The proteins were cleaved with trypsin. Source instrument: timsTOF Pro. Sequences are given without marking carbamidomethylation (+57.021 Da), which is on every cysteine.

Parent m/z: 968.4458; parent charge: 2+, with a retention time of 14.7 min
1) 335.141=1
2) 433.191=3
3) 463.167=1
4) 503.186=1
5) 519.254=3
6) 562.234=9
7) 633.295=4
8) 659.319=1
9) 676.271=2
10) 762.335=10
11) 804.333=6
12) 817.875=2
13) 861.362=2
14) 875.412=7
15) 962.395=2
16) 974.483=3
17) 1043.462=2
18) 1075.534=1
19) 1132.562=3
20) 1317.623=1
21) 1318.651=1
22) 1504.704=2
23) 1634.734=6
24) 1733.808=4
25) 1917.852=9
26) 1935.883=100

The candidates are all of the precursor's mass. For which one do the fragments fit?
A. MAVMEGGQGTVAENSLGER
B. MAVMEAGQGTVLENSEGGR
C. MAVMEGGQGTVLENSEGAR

Final answer: C, MAVMEGGQGTVLENSEGAR.

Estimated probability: 99%
Fragment ions:
* 433.191 = b4
* 519.254 = y5
* 562.234 = b5
* 633.295 = y6
* 659.319 = y13++
* 676.271 = b7
* 762.335 = y7
* 804.333 = b8
* 817.875 = y16++
* 861.362 = b9
* 875.412 = y8
* 962.395 = b10
* 974.483 = y9
* 1043.462 = b11-H2O
* 1075.534 = y10
* 1132.562 = y11
* 1317.623 = y13
* 1634.734 = y16
* 1733.808 = y17
* 1935.883 = precursor